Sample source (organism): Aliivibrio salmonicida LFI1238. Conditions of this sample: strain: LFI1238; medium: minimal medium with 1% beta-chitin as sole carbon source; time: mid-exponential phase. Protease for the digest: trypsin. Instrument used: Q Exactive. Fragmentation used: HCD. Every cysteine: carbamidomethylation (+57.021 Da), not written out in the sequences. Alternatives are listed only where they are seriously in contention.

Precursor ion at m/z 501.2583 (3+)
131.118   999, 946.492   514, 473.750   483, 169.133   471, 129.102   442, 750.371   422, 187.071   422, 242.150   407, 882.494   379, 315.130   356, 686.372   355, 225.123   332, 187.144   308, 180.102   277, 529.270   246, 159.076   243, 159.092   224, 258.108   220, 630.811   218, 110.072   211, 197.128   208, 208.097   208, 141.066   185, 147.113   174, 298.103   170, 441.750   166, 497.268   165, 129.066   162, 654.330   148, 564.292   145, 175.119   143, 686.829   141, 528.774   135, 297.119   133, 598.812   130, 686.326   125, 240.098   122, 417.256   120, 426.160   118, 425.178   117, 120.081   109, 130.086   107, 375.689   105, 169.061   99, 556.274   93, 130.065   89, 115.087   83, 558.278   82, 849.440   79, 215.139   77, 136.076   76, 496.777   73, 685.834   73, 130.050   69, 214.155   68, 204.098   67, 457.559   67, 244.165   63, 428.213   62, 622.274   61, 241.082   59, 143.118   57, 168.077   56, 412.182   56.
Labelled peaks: 129.102 -> y1-18 | 130.086 -> y1-17 | 147.113 -> y1 | 159.092 -> immonium W | 214.155 -> a2 | 225.123 -> b2-17 | 242.150 -> b2 | 297.119 -> QGE-18 internal | 315.130 -> QGE internal | 375.689 -> y5^2+ | 412.182 -> GEQP internal | 417.256 -> y3 | 428.213 -> b4 | 441.750 -> y7-64^2+ | 473.750 -> y7^2+ | 529.270 -> y8-17^2+ | 556.274 -> b5 | 564.292 -> y4 | 598.812 -> y10-64^2+ | 630.811 -> y10^2+ | 685.834 -> y11-18^2+ | 686.326 -> y11-17^2+ | 686.372 -> y5-64 | 686.829 -> y11-17^2+ iso1 | 750.371 -> y5 | 849.440 -> y6 | 882.494 -> y7-64 | 946.492 -> y7
Proposed sequence: LQGEQPVWM(ox)NRK
ID confidence: 99%
Alternative assignments: n/a
Modified residues: oxidation on M9
Elemental formula: C65H104N20O19S
Monoisotopic mass: 1500.7507 Da
Mass error: +1.6 ppm
Matched intensity: 50%
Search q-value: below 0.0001
Protein: Lipoprotein, may be involved in cell division (VSAL_II0640, B6ERR0)
Position in protein: 117-128
Measured neutral mass: 1500.753 Da